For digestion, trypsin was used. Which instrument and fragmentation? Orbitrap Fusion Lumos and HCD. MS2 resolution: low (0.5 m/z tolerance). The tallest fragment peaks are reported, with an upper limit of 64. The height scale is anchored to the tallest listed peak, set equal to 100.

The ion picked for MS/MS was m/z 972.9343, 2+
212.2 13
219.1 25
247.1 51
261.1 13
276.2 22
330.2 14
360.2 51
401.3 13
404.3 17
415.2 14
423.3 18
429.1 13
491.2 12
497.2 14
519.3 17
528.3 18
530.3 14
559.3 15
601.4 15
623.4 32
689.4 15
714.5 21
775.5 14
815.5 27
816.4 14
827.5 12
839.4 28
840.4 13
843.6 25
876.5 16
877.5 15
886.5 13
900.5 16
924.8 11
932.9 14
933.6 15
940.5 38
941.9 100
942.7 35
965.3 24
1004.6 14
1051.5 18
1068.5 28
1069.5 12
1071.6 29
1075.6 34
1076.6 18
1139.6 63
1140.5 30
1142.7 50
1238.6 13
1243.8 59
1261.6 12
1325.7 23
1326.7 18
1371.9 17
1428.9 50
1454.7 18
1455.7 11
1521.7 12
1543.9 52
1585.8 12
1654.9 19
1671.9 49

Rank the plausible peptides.
DMIMESVAQTSESLM[Oxidation]EK (prob. 0.99)

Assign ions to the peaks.
1139.6 y10+; 360.2 b3+; 247.1 b2+; 940.5 y8+; 623.4 y5+; 1140.5 y10+ isotope; 839.4 y7+; 1068.5 y9+; 219.1 a2+; 1325.7 y12+; 276.2 y2+; 423.3 y3+; 1326.7 y12+ isotope; 1454.7 y13+; 1051.5 y9-NH3+; 519.3 y4-NH3+; 689.4 b6-H2O+; 1238.6 y11+; 840.4 y7+ isotope; 1585.8 y14+; 1069.5 y9+ isotope; 491.2 b4+; 1455.7 y13+ isotope